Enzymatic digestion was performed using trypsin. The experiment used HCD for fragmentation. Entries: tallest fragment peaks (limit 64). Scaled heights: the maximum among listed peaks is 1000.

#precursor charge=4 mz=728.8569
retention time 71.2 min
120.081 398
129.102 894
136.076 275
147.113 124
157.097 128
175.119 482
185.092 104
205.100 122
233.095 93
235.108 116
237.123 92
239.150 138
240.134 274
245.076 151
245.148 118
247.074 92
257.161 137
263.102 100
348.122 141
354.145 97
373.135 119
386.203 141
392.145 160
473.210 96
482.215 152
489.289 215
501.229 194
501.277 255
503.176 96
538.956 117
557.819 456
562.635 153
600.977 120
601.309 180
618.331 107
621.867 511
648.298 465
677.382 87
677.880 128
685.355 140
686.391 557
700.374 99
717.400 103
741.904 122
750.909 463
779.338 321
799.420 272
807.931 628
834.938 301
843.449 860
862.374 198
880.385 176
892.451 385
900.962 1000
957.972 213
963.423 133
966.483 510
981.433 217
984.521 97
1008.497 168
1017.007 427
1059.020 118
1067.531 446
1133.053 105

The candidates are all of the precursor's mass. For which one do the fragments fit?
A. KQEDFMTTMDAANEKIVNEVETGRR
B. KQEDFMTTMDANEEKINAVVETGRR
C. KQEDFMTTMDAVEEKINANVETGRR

B
How many b and y ions match? 22 for A, 27 for B and 22 for C.

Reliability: 0.99
Peak labels: b2-18(2+) (120.08), y1 (175.12), b3-17(2+) (185.09), MT-28 internal (205.10), MT internal (233.10), DF-28 internal (235.11), b2-18 (239.15), b2-17 (240.13), ED internal (245.08), y4(2+) (245.15), MD internal (247.07), b2 (257.16), DF internal (263.10), TMD internal (348.12), QED internal (373.14), b3 (386.20), EDF internal (392.15), b8-18(2+) (482.22), y4 (489.29), b4 (501.23), y9(2+) (501.28), y14(3+) (538.96), y10(2+) (557.82), y15(3+) (562.64), y16(3+) (600.98), y5-17 (601.31), y5 (618.33), y11(2+) (621.87), b5 (648.30), y12-18(2+) (677.38), y12-17(2+) (677.88), y12(2+) (686.39), y6-17 (700.37), y6 (717.40), y13-18(2+) (741.90), y13(2+) (750.91), b6 (779.34), y14-17(2+) (799.42), y14(2+) (807.93), y15-17(2+) (834.94), y15(2+) (843.45), b7-18 (862.37), b7 (880.39), y16-17(2+) (892.45), y16(2+) (900.96), y17-17(2+) (957.97), b8-18 (963.42), y17(2+) (966.48), b8 (981.43), y9-17 (984.52), y18-17(2+) (1008.50), y18(2+) (1017.01), y19-17(2+) (1059.02), y19(2+) (1067.53), y20(2+) (1133.05)